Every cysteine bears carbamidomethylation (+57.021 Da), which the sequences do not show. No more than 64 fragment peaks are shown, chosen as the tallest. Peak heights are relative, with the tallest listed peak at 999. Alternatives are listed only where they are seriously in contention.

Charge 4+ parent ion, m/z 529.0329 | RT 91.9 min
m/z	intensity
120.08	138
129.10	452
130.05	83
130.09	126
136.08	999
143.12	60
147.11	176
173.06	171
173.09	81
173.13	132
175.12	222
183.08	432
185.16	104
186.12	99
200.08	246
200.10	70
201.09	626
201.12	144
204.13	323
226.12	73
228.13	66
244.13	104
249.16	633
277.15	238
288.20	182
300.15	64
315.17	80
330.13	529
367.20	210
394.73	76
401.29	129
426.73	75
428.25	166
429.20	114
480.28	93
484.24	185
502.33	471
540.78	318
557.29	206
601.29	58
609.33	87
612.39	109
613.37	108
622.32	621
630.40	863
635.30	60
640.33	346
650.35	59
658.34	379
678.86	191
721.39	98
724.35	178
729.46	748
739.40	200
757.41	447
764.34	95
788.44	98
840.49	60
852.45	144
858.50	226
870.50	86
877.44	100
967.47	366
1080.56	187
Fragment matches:
147.11 y1
204.13 y2
367.20 y3
480.28 y4
609.33 y5
724.35 y6
852.45 y7
426.73 y7++
967.47 y8
484.24 y8++
1080.56 y9
540.78 y9++
622.32 y10++
678.86 y11++
186.12 b2
315.17 b3
428.25 b4
557.29 b5
658.34 b6
757.41 b7
870.50 b8
129.10 y1-H2O
130.09 y1-NH3
640.33 b6-H2O
739.40 b7-H2O
173.13 internal TV-CO
201.12 internal TV
244.13 internal DK
249.16 internal IY-CO
277.15 internal IY
300.15 internal GEL
429.20 internal GELE
136.08 imm(Y)
Proposed sequence: KGELETVIYLDKDELYGK [very strong]
Modifications: none | Formula: C96H153N21O32 | Backbone bonds with an ion: 16 of 17 | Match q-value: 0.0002 | Precursor neutral mass: 2112.102 Da

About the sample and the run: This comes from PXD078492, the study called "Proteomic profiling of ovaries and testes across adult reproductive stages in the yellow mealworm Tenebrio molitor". The sample comes from Tenebrio molitor. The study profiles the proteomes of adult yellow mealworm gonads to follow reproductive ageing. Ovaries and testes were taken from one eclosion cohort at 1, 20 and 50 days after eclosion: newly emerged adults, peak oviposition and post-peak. Conditions of this sample: material: ovary; time: 1 days post-eclosion. The peptides result from digestion with trypsin. Acquisition details: instrument Q Exactive HF, fragmentation HCD.